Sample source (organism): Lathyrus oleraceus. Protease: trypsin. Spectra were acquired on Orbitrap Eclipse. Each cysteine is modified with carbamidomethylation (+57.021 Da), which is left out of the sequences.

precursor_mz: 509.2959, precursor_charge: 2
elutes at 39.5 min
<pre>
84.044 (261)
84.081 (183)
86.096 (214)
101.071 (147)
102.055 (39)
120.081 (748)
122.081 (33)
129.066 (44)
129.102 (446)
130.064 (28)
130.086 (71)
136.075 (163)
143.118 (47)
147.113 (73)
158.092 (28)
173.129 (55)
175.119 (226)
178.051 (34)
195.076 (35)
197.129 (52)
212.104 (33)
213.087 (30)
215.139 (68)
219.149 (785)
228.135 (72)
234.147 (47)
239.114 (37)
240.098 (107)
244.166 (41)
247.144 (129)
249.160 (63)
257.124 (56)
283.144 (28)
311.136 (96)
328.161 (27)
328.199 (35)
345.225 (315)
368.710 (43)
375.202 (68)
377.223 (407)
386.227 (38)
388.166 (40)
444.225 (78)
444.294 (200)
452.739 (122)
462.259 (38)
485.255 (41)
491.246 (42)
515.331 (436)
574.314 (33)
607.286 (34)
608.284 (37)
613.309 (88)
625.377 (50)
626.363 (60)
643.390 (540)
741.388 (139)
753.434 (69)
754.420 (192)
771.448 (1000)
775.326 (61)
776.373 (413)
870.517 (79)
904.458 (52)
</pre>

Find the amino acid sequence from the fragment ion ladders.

The precursor is at m/z 509.2959, its charge is 2+, and its neutral mass is 1016.577 Da.

In the y series, reading runs from the C-terminus and begins at water plus a proton (19.018):
y1 175.119: +156.101 = R
y3 345.225: +170.106 = a gap that fits A + V, or G + L/I (order open)
y4 444.294: +99.069 = V
y5 515.331: +71.037 = A
y6 643.390: +128.059 = Q
y7 771.448: +128.058 = Q
y8 870.517: +99.069 = V
Going from the last y ion to the whole peptide (MH+): 147.07 = F

Start at 1.007 (a proton) and follow the b series from the N-terminus:
b2 247.144: +246.137 = a gap that fits F + V (order open)
b3 375.202: +128.058 = Q

From these steps alone: FVQQAV{170.106}R.

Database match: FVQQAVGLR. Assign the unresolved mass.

GL weighs 170.106, for the gap of 170.106.
Whole peptide: calculated 1016.577 Da, measured 1016.577.

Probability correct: 0.99
Annotation:
175.119 y1+ +R
345.225 y3+ +GL
444.294 y4+ +V
515.331 y5+ +A
643.390 y6+ +Q
771.448 y7+ +Q
386.227 y7++
870.517 y8+ +V
247.144 b2+ +FV
375.202 b3+ +Q
158.092 y1-NH3+
328.199 y3-NH3+
626.363 y6-NH3+
754.420 y7-NH3+
485.255 b4-H2O+
219.149 a2+
228.135 internal VQ
257.124 internal QQ
328.161 internal QQA
84.044 imm(Q-NH3)
86.096 imm(L/I)
101.071 imm(Q)
120.081 imm(F)